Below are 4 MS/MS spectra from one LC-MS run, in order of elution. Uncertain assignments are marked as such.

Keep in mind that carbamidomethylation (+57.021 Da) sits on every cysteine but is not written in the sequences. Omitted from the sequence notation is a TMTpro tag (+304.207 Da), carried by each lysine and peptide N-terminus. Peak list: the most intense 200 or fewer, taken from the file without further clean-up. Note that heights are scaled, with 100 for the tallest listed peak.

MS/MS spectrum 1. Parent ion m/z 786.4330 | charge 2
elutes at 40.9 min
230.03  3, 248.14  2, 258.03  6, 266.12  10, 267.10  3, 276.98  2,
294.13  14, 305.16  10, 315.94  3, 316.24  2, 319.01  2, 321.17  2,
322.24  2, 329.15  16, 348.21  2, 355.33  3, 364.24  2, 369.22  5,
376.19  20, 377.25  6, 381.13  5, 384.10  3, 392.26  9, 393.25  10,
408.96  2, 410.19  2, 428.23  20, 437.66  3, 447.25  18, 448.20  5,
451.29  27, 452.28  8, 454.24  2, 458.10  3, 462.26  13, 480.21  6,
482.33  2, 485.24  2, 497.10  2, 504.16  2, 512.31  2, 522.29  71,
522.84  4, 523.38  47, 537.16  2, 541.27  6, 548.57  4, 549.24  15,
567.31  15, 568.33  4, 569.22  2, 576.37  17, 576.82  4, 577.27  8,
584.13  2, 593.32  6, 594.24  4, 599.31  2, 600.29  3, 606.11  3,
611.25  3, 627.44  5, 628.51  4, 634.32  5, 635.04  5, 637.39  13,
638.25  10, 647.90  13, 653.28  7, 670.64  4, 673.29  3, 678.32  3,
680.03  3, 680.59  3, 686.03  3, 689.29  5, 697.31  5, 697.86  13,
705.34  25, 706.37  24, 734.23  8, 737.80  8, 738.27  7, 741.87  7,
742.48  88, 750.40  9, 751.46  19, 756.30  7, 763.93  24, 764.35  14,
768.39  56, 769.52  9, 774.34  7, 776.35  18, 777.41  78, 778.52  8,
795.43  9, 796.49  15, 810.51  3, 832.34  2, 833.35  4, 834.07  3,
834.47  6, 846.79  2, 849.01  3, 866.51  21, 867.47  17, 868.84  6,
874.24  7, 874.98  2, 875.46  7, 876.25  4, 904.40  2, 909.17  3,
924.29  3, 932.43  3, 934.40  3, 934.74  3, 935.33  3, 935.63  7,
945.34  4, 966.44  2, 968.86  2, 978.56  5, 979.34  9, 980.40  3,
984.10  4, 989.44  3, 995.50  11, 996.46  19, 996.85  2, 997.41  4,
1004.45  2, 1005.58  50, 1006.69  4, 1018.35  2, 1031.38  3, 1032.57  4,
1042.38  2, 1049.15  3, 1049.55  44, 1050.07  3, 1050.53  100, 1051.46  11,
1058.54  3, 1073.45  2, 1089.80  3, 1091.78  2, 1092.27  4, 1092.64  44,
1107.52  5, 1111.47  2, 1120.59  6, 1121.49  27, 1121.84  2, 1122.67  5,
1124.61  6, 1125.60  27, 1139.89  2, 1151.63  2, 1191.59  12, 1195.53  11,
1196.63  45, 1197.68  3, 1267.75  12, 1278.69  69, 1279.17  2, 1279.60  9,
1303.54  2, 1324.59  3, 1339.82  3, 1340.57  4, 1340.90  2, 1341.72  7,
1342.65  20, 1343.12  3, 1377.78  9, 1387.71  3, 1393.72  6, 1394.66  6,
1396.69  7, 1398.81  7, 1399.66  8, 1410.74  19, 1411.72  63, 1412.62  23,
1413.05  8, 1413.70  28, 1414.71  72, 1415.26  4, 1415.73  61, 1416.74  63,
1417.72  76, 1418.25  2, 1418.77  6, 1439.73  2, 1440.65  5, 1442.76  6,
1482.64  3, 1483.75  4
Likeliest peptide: AAEEAGTDAK isolated at M+1 [0.99]
Fragment ions:
- a1, 348.21
- b1, 376.19
- b1 M+1, 377.25
- b2, 447.25
- b2 M+1, 448.20
- y1, 451.29
- y1 M+1, 452.28
- y2, 522.29
- b3, 576.37
- y3, 637.39
- b4, 705.34
- b5, 776.35
- y5, 795.43
- b6, 833.35
- y6, 866.51
- b7, 934.40
- y7, 995.50
- b8, 1049.55
- y8-NH3, 1107.52
- b9, 1120.59
- y8, 1124.61
- y9, 1195.53

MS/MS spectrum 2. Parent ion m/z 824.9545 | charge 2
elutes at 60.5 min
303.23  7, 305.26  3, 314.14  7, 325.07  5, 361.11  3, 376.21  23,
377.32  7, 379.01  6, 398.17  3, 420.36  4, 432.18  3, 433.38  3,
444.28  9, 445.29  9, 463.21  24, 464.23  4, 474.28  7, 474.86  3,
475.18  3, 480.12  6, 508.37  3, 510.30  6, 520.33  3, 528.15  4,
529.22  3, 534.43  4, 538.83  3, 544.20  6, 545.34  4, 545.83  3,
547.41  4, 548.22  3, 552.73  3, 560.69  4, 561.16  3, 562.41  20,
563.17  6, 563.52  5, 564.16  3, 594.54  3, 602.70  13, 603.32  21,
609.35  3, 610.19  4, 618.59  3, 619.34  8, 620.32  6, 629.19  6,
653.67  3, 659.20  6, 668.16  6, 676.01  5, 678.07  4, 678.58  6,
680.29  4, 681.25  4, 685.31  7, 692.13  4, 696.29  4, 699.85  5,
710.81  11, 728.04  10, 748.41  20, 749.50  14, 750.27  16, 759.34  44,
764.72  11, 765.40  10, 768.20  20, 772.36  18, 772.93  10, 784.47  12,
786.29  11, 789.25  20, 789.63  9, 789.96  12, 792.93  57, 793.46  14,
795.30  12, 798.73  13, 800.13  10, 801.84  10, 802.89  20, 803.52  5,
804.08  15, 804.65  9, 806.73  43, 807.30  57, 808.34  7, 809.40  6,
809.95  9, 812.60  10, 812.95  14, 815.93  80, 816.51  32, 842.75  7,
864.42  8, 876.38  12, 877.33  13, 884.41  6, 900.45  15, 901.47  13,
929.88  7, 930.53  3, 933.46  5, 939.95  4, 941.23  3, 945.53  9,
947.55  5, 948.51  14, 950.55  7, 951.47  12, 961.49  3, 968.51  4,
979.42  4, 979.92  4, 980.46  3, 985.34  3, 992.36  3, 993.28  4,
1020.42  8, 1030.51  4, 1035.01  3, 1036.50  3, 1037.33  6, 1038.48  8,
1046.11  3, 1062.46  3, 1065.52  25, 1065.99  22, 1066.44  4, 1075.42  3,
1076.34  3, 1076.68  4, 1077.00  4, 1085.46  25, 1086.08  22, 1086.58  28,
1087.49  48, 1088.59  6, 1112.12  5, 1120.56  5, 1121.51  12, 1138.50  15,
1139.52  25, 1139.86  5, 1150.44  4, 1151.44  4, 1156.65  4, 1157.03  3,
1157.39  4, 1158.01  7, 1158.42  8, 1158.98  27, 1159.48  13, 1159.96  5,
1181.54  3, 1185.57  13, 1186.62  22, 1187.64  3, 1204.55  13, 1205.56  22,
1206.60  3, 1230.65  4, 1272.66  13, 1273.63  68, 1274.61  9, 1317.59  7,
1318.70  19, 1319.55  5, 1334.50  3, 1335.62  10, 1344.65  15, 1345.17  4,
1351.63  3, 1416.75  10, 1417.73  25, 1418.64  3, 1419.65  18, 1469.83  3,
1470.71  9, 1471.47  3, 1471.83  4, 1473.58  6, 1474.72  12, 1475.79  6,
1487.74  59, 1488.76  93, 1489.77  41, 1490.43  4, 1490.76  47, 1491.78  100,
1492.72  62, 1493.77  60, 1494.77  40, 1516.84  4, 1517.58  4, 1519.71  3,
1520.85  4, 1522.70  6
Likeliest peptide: ASVGEQAQELVGR isolated at M+1 [0.80] / ASVGEQ[+0.9840]AQELVGR [0.10]
A deamidated peptide is hard to tell from a heavier isotope of the unmodified one.
Fragment ions (best match):
- b1, 376.21
- b1 M+1, 377.32
- y4, 444.28
- b2, 463.21
- b2 M+1, 464.23
- b3, 562.41
- b4, 619.34
- b5, 748.41
- y7, 772.36
- b6, 876.38
- y8, 900.45
- b7-NH3, 930.53
- b7, 947.55
- y10, 1086.58
- y11, 1185.57
- b9-H2O, 1186.62
- b9, 1204.55
- y12, 1272.66
- b10, 1317.59
- b11, 1416.75

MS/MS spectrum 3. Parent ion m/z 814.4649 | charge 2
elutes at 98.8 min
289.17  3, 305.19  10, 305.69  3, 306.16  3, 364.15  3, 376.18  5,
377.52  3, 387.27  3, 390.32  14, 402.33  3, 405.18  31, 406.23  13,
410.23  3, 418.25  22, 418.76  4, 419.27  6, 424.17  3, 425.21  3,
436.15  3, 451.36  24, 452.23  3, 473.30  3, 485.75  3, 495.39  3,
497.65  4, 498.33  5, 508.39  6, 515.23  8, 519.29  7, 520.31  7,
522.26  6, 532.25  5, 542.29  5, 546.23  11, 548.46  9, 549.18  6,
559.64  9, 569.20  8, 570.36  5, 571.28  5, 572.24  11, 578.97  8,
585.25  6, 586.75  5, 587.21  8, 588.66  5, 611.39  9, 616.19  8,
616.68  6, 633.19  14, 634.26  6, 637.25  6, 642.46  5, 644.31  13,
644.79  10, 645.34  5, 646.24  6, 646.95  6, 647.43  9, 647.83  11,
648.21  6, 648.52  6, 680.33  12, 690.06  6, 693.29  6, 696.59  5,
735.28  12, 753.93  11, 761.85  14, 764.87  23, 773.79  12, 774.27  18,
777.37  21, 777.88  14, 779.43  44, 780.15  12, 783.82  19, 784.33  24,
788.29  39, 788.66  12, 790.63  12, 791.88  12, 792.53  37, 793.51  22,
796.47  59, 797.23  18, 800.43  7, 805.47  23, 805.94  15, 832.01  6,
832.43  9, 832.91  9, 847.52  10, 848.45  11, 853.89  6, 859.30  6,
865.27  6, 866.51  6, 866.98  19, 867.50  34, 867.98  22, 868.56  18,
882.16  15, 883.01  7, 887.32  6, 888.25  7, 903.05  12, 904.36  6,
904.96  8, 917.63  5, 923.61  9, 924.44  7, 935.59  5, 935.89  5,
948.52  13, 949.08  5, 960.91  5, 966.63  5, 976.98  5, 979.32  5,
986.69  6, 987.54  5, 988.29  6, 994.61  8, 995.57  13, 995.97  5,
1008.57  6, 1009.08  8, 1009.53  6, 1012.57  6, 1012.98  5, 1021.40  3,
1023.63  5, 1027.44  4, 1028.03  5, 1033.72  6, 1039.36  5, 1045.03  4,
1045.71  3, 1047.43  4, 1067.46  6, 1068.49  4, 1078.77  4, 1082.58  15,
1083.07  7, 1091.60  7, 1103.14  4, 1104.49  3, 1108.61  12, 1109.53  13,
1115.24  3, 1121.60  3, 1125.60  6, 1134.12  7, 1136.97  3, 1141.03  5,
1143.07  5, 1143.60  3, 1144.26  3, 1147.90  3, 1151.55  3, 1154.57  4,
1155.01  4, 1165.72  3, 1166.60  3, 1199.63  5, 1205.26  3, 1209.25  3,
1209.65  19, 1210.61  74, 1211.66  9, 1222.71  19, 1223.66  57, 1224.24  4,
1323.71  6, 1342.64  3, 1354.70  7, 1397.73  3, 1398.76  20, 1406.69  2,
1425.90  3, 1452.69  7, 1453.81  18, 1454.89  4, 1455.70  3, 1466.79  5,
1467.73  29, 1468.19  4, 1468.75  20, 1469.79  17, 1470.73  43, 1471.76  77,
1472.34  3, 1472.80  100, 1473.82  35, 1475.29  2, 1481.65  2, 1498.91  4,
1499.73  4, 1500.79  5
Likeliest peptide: ITTN[+0.9840]LFLDMVR [0.55] / ITTNLFLDMVR isolated at M+1 [0.20]
A deamidated peptide is hard to tell from a heavier isotope of the unmodified one.
Fragment ions (best match):
- a1, 390.32
- y3, 405.18
- b1, 418.25
- b2, 519.29
- y5, 633.19
- y5 M+1, 634.26
- b4, 735.28
- precursor-H2O^2, 805.47
- b5, 848.45
- b6, 995.57
- y8, 1008.57
- b7, 1108.61
- y9, 1109.53
- y10, 1210.61
- y10 M+1, 1211.66
- b8, 1223.66
- b9, 1354.70
- b10, 1453.81
- b10 M+1, 1454.89

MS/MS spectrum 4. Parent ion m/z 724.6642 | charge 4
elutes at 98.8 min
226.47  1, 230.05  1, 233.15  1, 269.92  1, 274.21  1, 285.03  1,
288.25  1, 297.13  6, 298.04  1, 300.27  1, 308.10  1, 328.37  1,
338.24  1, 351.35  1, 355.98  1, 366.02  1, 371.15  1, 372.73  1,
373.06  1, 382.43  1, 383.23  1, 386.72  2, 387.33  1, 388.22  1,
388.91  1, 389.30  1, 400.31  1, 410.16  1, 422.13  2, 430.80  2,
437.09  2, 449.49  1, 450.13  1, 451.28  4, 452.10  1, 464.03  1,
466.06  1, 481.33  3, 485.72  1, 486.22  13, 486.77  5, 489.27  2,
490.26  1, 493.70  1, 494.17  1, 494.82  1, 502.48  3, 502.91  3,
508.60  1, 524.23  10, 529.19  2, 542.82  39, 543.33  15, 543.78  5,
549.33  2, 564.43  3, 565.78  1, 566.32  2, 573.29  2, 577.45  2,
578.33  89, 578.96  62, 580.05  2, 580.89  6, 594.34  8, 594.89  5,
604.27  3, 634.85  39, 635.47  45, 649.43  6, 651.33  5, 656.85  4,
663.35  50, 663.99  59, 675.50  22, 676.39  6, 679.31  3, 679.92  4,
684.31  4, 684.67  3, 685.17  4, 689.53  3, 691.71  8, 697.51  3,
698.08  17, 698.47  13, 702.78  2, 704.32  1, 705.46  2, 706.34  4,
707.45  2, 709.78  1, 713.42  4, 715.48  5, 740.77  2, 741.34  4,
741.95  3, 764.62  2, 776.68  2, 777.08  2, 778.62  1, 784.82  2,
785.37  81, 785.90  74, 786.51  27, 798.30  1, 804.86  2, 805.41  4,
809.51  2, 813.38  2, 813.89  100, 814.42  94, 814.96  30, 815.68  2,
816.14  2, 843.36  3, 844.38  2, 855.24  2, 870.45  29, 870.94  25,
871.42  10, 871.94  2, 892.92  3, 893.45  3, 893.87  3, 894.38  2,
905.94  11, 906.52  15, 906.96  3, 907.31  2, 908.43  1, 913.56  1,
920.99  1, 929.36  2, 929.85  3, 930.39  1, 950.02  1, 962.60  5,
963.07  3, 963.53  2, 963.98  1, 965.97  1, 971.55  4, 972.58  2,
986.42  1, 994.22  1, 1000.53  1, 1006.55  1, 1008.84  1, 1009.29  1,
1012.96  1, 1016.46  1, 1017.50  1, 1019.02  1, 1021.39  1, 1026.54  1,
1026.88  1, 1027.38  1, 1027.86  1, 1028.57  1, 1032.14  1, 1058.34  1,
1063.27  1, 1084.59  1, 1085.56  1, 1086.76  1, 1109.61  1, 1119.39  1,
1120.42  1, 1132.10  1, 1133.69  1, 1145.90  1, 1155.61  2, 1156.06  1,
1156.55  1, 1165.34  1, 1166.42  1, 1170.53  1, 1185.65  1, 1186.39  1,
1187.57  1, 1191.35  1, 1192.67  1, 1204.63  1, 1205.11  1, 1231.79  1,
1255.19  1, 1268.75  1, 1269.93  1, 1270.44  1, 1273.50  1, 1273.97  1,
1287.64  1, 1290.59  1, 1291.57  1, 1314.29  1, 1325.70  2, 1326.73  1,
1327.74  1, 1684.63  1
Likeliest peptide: IAWPAQLALGPDGLGNSLDHIK isolated at M+1 [0.55] / IAWPAQLALGPDGLGN[+0.9840]SLDHIK [0.45]
A deamidated peptide is hard to tell from a heavier isotope of the unmodified one.
Fragment ions (best match):
- y1, 451.28
- y1 M+1, 452.10
- b6^2 or y11-NH3^3, 486.22
- b2, 489.27
- y12^3, 524.23
- b7^2 or y13^3, 542.82
- y2, 564.43
- b8^2, 578.33
- y8^2, 594.34
- b9^2, 634.85
- b10^2, 663.35
- b3, 675.50
- b3 M+1, 676.39
- y12^2, 785.37
- y13^2, 813.89
- b5, 843.36
- b5 M+1, 844.38
- y14^2, 870.45
- y15^2, 905.94
- y16^2, 962.60
- b6, 971.55
- b6 M+1, 972.58
- b8, 1155.61

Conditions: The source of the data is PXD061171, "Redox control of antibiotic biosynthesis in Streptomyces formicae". The origin of the sample is Streptomyces formicae. The sample: material: whole-cell biomass; medium: SFM agar; time: 5 days growth. The digesting enzyme was trypsin. Fragmentation was carried out by CID, with Orbitrap Eclipse as the instrument. Fragment m/z values are accurate only to about 0.5.